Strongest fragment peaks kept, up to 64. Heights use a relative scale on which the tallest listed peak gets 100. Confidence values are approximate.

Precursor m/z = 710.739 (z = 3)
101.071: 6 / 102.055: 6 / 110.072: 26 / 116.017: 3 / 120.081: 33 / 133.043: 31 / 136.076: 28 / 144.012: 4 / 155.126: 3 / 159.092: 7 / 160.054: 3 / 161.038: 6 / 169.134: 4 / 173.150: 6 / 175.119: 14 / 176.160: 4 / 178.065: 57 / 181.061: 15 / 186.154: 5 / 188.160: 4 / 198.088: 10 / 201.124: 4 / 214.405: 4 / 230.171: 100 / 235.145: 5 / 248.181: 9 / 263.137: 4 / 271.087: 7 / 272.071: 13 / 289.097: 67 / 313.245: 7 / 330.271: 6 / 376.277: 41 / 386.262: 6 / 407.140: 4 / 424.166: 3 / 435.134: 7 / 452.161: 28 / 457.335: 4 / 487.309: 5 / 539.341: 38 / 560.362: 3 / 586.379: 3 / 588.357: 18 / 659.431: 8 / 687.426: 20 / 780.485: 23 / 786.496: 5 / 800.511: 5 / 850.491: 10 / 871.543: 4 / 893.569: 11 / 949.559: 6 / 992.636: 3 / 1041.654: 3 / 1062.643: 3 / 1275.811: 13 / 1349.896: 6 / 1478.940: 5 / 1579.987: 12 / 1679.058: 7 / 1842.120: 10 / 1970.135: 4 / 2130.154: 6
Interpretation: C(+57.02)QYVTEK(+229.16)VLAAVYK(+229.16)
Probability: 0.99
PTMs: carbamidomethylation on C1, a TMT 6/10/11-plex tag on K7 and a TMT 6/10/11-plex tag on K14 | Formula: C92[13C]8H162N20[15N]2O26S | Calculated monoisotopic mass: 2129.1960 Da | Explained intensity: 61% | Bond coverage: 10 of 13 | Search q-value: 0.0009 | Neutral mass: 2129.195 Da | Residues whose order the peaks leave open: C1-Q2, A10-V12
Labelled peaks: 376.277 [y1], 539.341 [y2], 780.485 [y5], 893.569 [y6], 992.636 [y7], 1349.896 [y8], 1478.940 [y9], 1579.987 [y10], 1679.058 [y11], 1842.120 [y12], 289.097 [b2], 452.161 [b3], 271.087 [b2-H2O], 272.071 [b2-NH3], 435.134 [b3-NH3], 133.043 [a1], 424.166 [a3], 201.124 [VT internal], 457.335 [K(+229.16)V internal], 487.309 [EK(+229.16) internal], 586.379 [EK(+229.16)V internal], 588.357 [TEK(+229.16) internal], 687.426 [VTEK(+229.16) internal], 101.071 [Q immonium], 102.055 [E immonium], 136.076 [Y immonium], 230.171 [intact tag]

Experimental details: The sample is from Homo sapiens. Sample conditions: strain: iPSC line with NKX2-1 GFP and SFTPC tdTomato reporters; material: iPSC-derived alveolar epithelial type 2 cells; genotype: doxycycline-inducible KRAS G12D in AAVS1; extract: whole proteome; tmt mix: doxycycline vs vehicle. Protease: trypsin. These spectra were measured on Q Exactive HF-X. Multiply charged fragments may be listed at their singly charged m/z, since the data were charge-deconvoluted.